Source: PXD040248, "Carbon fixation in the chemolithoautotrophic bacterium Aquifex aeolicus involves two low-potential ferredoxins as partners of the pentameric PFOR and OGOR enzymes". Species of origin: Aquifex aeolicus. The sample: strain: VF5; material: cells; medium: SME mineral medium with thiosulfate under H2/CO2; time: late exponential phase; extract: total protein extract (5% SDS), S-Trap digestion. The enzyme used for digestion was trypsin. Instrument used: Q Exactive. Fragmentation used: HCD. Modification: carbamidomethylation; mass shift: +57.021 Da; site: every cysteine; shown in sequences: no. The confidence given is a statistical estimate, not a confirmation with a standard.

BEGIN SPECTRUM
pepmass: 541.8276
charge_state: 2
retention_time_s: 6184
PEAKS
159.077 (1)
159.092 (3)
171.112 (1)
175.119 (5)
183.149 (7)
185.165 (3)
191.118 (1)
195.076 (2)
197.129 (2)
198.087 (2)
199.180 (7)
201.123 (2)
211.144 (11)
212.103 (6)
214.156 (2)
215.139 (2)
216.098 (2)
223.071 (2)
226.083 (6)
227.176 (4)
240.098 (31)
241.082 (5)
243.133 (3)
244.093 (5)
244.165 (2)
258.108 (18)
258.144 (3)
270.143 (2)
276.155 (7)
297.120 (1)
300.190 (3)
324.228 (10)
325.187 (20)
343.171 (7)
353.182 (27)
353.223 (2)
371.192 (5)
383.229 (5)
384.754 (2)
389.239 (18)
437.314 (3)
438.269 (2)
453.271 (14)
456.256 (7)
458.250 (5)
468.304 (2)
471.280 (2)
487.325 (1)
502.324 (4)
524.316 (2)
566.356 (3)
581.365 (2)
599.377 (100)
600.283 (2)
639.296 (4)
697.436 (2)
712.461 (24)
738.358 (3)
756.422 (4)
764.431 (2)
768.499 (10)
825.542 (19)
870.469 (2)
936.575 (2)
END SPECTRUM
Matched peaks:
- 276.155: y2+
- 389.239: y3+
- 502.324: y4+
- 599.377: y5+
- 300.190: y5++
- 712.461: y6+
- 825.542: y7+
- 258.108: b2+
- 371.192: b3+
- 258.144: y2-H2O+
- 581.365: y5-H2O+
- 936.575: y8-NH3+
- 468.304: y8-H2O++
- 240.098: b2-H2O+
- 241.082: b2-NH3+
- 353.182: b3-H2O+
- 183.149: int(IP-CO)
- 199.180: int(II-CO)
- 211.144: int(IP)
- 215.139: int(LE-CO)
- 227.176: int(II)
- 243.133: int(LE)
- 324.228: int(IIP)
- 437.314: int(IIPI)
- 453.271: int(PILE)
Sequences that fit: {"EQIIPILEK": "secure"}
Formula: C50H87N11O15
Monoisotopic mass: 1081.6383 Da
Precursor mass error: +2.2 ppm
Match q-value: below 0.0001
Protein match: Phosphate acyltransferase (plsX, O67186)